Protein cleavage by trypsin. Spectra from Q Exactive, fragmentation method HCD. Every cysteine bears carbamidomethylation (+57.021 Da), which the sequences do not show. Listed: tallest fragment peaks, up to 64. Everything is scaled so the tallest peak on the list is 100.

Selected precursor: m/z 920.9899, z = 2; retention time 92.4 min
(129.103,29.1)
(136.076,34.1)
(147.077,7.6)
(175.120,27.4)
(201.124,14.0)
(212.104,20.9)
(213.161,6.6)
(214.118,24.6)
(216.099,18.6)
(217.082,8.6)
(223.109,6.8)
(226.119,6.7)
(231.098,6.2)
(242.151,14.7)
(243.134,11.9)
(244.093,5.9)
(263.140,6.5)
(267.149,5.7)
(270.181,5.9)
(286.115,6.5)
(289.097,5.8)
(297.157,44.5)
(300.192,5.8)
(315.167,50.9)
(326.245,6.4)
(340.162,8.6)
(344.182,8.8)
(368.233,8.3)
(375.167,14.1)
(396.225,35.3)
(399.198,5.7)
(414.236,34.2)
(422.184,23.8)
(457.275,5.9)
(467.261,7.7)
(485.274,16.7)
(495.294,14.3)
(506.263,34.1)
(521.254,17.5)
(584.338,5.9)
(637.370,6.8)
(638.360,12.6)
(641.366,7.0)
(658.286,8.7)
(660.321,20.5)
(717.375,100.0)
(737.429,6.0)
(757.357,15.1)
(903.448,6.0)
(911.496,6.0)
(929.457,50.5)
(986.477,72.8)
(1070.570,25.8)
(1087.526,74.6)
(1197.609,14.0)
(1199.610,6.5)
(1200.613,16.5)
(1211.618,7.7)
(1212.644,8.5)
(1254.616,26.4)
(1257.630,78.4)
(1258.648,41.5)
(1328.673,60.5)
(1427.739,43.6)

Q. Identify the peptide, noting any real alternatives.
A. VNTVVAGLTGPDPVVCSR [0.99]

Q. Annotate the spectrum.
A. {"175.120": "y(1)", "201.124": "internal TV", "214.118": "b(2)", "216.099": "internal NT", "242.151": "internal AGL", "270.181": "internal VVA", "297.157": "b(3)-H2O", "300.192": "internal TVV", "315.167": "b(3)", "396.225": "b(4)-H2O", "414.236": "b(4)", "422.184": "y(3)", "495.294": "b(5)-H2O", "521.254": "y(4)", "584.338": "b(6)", "641.366": "b(7)", "717.375": "y(6)", "737.429": "b(8)-NH3", "929.457": "y(8)", "986.477": "y(9)", "1087.526": "y(10)", "1200.613": "y(11)", "1257.630": "y(12)", "1328.673": "y(13)", "1427.739": "y(14)"}

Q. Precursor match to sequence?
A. The expected m/z is 920.9829, making the error +7.6 ppm.